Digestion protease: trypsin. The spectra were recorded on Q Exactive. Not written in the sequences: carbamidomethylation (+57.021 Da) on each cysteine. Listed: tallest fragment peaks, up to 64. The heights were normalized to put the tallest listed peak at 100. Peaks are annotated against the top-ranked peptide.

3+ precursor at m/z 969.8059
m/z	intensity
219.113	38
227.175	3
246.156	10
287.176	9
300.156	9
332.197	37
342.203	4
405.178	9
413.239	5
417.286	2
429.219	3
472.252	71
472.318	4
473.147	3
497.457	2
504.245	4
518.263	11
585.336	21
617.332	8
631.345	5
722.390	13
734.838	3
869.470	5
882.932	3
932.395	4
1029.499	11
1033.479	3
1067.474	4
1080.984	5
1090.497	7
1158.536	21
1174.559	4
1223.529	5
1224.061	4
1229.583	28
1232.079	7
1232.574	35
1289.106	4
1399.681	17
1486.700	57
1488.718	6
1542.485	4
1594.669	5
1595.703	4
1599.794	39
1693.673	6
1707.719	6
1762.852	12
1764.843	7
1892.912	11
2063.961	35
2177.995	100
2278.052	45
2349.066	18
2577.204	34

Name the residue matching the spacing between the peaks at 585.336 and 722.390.
The two peaks differ by 137.054; this matches histidine (H), residue mass 137.059.

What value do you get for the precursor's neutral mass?
Using (m/z − 1.00728) × 3, the mass is 2906.396 Da.

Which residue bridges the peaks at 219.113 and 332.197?
Gap of 113.084 observed, consistent with residue mass 113.084 for leucine or isoleucine (L/I).

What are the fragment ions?
246.16 y2 +AR
472.25 y4 +PE
585.34 y5 +L
722.39 y6 +H
869.47 y7 +F
1029.50 y8 +C
1158.54 y9 +E
1229.58 y10 +A
1399.68 y12 +GL
1486.70 y13 +S
1599.79 y14 +L
1762.85 y15 +Y
2063.96 y18 +GDE
2178.00 y19 +N
1174.56 y21^2 +AV
1232.08 y22^2 +D
219.11 b2 +FA
332.20 b3 +I
631.35 b6 +IDA
1080.98 y19-NH3^2
227.18 int(II)
300.16 int(IDA)
342.20 int(IID)
413.24 int(AIID)

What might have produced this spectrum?
FAIIDAVNGDEYLSGLAECFHLPEAR (99%)

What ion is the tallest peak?
It is y19 at m/z 2177.995: the last 19 residues (NGDEYLSGLAECFHLPEAR), charge 1+.

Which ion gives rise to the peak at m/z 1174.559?
m/z 1174.559 corresponds to y21^2, i.e. the last 21 residues (AVNGDEYLSGLAECFHLPEAR), charge 2+.